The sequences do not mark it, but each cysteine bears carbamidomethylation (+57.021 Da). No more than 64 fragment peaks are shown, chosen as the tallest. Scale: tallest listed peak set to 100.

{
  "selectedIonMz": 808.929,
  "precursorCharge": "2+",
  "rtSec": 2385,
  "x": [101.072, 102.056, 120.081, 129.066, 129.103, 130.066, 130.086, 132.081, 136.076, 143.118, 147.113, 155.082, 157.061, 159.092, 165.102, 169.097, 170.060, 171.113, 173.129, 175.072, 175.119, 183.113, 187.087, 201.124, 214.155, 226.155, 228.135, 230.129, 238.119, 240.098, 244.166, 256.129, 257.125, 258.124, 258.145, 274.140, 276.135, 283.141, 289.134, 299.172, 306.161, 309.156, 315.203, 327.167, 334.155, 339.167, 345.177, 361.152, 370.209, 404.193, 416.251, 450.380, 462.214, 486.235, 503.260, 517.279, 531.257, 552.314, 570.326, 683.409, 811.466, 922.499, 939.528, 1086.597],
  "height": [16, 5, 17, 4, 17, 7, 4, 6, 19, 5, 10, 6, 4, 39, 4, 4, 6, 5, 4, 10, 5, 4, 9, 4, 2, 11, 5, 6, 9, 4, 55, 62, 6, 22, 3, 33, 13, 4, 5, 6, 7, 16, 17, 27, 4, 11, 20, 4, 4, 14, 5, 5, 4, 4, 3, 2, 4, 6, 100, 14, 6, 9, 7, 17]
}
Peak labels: 147.113 y1, 244.166 y2, 315.203 y3, 416.251 y4, 570.326 y6, 683.409 y7, 811.466 y8, 939.528 y9, 129.103 y1-H2O, 130.086 y1-NH3, 226.155 y2-H2O, 552.314 y6-H2O, 922.499 y9-NH3, 361.152 b4-H2O, 238.119 int. PGT-H2O, 256.129 int. PGT, 327.167 int. PGTA, 370.209 int. LQQ, 101.072 Imm-Q, 136.076 Imm-Y, 159.092 Imm-W
Proposed peptide: YGASWLQQIPGTAPK (very strong)
PTMs: none; Matched intensity: 57%; Cleavages seen: 8 of 14; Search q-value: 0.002; From protein: Immunoglobulin V-set domain-containing protein (A0A5F5PZ33); Protein positions: 73-87; Species: Equus caballus; Neutral mass: 1615.843 Da; Termini: one end was not made by the enzyme

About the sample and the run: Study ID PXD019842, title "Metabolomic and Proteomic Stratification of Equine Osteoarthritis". In terms of species, the sample is from Equus caballus. Synovial fluid from horses with varying osteoarthritis severity was analysed by label-free proteomics, both native and after ProteoMiner depletion. The study aims to find protein markers that stratify osteoarthritis severity. Sample conditions: material: synovial fluid; extract: native (no depletion). Digest: trypsin. Data were collected on Q Exactive.